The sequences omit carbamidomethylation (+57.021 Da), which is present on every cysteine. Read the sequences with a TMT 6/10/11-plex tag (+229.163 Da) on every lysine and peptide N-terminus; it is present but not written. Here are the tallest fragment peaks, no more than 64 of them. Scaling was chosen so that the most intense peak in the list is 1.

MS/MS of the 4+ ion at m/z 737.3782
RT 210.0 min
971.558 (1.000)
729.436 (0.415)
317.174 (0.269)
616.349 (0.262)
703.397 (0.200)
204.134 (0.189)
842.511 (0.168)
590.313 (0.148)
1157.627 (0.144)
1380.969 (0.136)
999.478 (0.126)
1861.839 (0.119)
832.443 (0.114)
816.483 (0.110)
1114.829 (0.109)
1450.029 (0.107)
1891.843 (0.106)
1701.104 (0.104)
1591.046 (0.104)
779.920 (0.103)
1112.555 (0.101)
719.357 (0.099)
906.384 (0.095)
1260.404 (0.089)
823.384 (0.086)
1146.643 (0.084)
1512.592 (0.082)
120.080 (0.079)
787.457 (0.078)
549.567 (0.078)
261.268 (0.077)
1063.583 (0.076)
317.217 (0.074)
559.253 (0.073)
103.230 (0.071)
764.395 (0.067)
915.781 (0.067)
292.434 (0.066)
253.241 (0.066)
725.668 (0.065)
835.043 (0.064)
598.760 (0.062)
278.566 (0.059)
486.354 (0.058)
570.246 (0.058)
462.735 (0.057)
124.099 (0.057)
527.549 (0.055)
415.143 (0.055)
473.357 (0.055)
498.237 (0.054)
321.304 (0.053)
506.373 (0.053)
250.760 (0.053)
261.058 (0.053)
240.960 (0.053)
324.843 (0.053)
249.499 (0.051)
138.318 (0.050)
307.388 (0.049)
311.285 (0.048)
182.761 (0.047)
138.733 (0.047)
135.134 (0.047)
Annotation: 703.40 = b4; 590.31 = b3; 999.48 = y9; 816.48 = b5; 1112.56 = y10; 120.08 = Imm-F; 498.24 = y4
Sequence: SLCLLLGPDFCTDIITVETADHAR - 90%
Chemical formula: C125[13C]4H209N32[15N]O41S2 | Mass error: +0.2 ppm | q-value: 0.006 | Order taken from the database: S1-C3, L6-I14, T16-A20, D21-R24

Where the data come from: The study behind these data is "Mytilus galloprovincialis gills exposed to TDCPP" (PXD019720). Organism: Mytilus galloprovincialis. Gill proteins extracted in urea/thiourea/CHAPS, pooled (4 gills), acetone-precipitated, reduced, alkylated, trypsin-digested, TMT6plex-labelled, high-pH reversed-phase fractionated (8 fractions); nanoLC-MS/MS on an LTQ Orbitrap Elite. Enzyme used for proteolysis: trypsin. MS used: LTQ Orbitrap Elite.